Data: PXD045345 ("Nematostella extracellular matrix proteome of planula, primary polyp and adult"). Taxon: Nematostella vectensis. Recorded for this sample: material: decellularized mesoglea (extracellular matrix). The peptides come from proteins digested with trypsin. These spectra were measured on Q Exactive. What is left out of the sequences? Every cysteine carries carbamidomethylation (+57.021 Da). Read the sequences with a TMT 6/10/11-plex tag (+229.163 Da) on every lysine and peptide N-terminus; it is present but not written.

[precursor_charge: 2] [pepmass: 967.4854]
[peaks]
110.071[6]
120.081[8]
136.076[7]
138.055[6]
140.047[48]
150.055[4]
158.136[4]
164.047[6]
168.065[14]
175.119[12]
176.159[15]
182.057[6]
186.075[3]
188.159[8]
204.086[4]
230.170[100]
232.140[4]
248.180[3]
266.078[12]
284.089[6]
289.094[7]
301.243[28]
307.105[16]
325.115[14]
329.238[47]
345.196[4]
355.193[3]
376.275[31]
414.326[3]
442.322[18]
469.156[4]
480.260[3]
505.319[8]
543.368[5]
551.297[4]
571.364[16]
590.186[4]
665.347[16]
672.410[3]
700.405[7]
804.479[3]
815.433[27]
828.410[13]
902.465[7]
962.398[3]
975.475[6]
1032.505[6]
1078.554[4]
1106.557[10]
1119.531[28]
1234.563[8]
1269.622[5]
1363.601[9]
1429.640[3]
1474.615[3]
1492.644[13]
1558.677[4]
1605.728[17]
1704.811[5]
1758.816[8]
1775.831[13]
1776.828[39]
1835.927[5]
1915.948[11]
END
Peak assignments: 376.28 is y1; 505.32 is y2; 665.35 is y3; 828.41 is y4; 975.48 is y5; 1032.51 is y6; 1119.53 is y7; 1234.56 is y8; 1363.60 is y9; 1492.64 is y10; 1605.73 is y11; 329.24 is b1; 442.32 is b2; 571.36 is b3; 700.41 is b4; 815.43 is b5; 902.47 is b6; 1106.56 is b8; 1269.62 is b9; 1429.64 is b10; 1558.68 is b11; 301.24 is a1; 414.33 is a2; 543.37 is a3; 672.41 is a4; 1078.55 is a8; 120.08 is imm(F); 136.08 is imm(Y); 230.17 is intact tag
Best match: VIEEDSGFYCEK [confident]
Modifications: only the fixed ones
Chemical formula: C80[13C]8H134N16[15N]2O28S
Calculated mass: 1932.9545 Da
Precursor mass error: +0.9 ppm
Bond coverage: 11 of 11
Observed mass: 1932.956 Da